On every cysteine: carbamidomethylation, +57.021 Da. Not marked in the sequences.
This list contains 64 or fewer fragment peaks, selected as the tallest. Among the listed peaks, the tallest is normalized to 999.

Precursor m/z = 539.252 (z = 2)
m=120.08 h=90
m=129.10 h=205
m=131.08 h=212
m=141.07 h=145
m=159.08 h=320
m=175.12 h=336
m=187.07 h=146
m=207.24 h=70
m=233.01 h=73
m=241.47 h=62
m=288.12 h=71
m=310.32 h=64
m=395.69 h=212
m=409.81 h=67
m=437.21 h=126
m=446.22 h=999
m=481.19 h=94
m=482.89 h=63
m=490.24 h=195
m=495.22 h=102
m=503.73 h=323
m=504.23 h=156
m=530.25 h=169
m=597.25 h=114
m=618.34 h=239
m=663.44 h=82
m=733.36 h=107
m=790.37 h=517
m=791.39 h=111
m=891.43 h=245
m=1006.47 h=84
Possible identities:
  ADTGDKWER: high
Modifications: none
Monoisotopic mass: 1076.4887 Da
Matched intensity: 72%
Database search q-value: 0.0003
Protein: Eukaryotic translation initiation factor 3 subunit A (egl-45, P34339)
Residues: 963-971
Observed mass: 1076.489 Da
Identified fragments: 175.12 is y_1; 490.24 is y_3; 618.34 is y_4; 733.36 is y_5; 790.37 is y_6; 395.69 is y_6(2+); 891.43 is y_7; 446.22 is y_7(2+); 1006.47 is y_8; 503.73 is y_8(2+); 187.07 is b_2; 288.12 is b_3; 437.21 is y_7-H2O(2+); 495.22 is y_8-NH3(2+); 159.08 is a_2; 530.25 is p-H2O(2+)

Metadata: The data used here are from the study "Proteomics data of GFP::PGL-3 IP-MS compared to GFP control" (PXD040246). The sample derives from Caenorhabditis elegans. Recorded for this sample: material: embryos; treatment: heat stress (26 °C); extract: GFP-Trap immunoprecipitation. Peptides were produced with trypsin as the protease. The instrument in this experiment was Orbitrap Exploris 480; ions were fragmented by HCD.